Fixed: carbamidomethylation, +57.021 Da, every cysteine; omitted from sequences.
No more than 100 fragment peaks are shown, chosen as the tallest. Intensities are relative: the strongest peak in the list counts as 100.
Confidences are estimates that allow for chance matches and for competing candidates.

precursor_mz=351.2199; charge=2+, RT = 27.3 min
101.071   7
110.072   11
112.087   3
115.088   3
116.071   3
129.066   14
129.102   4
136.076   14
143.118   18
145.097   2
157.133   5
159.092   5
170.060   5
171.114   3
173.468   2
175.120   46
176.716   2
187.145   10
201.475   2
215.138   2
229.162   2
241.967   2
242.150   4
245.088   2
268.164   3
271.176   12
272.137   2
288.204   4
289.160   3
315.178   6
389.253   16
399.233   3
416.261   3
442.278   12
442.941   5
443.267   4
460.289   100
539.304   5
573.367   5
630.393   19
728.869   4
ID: AGIATIR
Estimated confidence: very high
Theoretical neutral mass: 700.4232 Da
Share of listed intensity explained: 74%
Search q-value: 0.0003
Observed mass: 700.425 Da
Labelled peaks: y1 (175.120), y2 (288.204), y3 (389.253), y4 (460.289), y5 (573.367), y6 (630.393), b2 (129.066), b3 (242.150), y2-NH3 (271.176), y4-H2O (442.278), y4-NH3 (443.267), a2 (101.071), internal-GI-CO (143.118), internal-GI (171.114), internal-TI-CO (187.145), internal-TI (215.138), immonium R-NH3 (112.087)

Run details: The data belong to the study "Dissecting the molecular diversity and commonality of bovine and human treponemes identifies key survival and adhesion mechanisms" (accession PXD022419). Recorded for this sample: material: cell pellet. The digest was prepared with trypsin. For these measurements the instrument was Q Exactive.